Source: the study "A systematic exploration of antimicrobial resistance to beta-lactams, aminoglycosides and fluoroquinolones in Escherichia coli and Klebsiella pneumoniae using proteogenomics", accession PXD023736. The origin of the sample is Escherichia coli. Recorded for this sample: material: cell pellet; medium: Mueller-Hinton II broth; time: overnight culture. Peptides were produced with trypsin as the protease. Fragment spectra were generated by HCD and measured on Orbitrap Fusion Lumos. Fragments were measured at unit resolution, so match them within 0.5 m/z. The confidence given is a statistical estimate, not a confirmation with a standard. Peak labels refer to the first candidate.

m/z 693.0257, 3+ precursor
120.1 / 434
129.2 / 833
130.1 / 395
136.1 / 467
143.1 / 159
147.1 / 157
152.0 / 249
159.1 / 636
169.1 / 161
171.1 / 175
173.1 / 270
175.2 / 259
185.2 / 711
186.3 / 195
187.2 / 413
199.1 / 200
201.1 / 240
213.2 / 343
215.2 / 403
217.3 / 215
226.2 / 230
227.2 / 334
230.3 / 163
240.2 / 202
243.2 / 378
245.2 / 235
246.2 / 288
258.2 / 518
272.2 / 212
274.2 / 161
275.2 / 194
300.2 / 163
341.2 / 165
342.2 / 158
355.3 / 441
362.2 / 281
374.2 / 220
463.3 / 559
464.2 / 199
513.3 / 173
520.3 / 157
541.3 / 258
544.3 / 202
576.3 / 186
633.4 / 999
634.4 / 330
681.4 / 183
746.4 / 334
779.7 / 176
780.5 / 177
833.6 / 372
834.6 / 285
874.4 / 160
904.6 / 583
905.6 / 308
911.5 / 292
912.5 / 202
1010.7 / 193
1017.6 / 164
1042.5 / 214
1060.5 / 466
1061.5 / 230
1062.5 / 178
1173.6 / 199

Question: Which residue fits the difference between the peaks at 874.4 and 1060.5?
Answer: Gap of 186.1 observed, consistent with residue mass 186.1 for tryptophan (W).

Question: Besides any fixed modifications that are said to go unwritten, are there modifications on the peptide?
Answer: No modifications to list.

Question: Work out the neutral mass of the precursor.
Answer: Mass (neutral) 2076.055 Da, computed as (m/z − 1.00728) × 3.

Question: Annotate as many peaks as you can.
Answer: 147.1 is y_1, 275.2 is y_2, 362.2 is y_3, 463.3 is y_4, 576.3 is y_5, 633.4 is y_6, 833.6 is y_8, 904.6 is y_9, 1017.6 is y_10, 779.7 is y_14(2+), 129.2 is b_2, 258.2 is b_3, 874.4 is b_8, 1060.5 is b_9, 1173.6 is b_10, 240.2 is b_3-H2O, 1042.5 is b_9-H2O, 230.3 is a_3, 520.3 is b_5 or y_14(3+), 746.4 is y_7 or b_7, 120.1 is Imm-F, 159.1 is Imm-W, 464.2 is y_4 M+1, 634.4 is y_6 M+1, 905.6 is y_9 M+1, 1061.5 is b_9 M+1

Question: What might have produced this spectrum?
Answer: AGEFDPEKWIASLGITSQK
Confidence in the match: confident